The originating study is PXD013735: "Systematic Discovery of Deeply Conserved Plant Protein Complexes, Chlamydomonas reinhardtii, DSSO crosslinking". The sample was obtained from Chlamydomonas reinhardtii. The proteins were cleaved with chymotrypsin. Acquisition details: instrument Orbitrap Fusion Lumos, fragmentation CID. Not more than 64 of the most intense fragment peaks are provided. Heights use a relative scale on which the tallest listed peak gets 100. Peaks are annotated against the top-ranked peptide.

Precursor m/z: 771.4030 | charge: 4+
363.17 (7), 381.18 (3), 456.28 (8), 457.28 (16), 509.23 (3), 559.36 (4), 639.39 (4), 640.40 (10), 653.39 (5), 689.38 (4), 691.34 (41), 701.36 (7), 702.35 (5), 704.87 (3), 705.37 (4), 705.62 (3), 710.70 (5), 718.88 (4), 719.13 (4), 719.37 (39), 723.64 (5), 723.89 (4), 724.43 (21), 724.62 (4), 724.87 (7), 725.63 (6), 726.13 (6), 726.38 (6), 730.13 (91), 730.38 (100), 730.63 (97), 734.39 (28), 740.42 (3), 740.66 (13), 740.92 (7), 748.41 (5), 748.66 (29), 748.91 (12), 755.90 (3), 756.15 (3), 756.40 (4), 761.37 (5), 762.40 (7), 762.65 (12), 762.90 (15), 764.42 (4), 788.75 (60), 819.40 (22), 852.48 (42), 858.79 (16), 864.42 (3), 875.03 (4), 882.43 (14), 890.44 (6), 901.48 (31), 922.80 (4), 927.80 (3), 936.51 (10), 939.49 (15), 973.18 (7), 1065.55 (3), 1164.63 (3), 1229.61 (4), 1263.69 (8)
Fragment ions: {"788.75": "b21^3", "719.37": "y6", "901.48": "b24^3", "734.39": "b20^3", "858.79": "b23^3", "939.49": "b25^3", "882.43": "y7", "973.18": "b26^3", "701.36": "y6-H2O", "363.17": "y3-H2O", "890.44": "y15-H2O^2", "702.35": "y6-NH3", "559.36": "b5", "639.39": "b6-NH3", "764.42": "b14^2", "509.23": "y4", "381.18": "y3", "864.42": "y7-H2O"}
Sequences that fit:
  VAKFIPESIGKDIEKSC(+57.02)QGIYPLQNTF	fairly confident, 90%
Mods: carbamidomethylation on C17 | Precursor error: -0.5 ppm | Intensity explained: 27% | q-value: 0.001 | Taxon: Chlamydomonas reinhardtii | Precursor neutral mass: 3081.583 Da | Order not fixed by the main ion series: V1-I5, P6-E14, K15-I20, P22-L23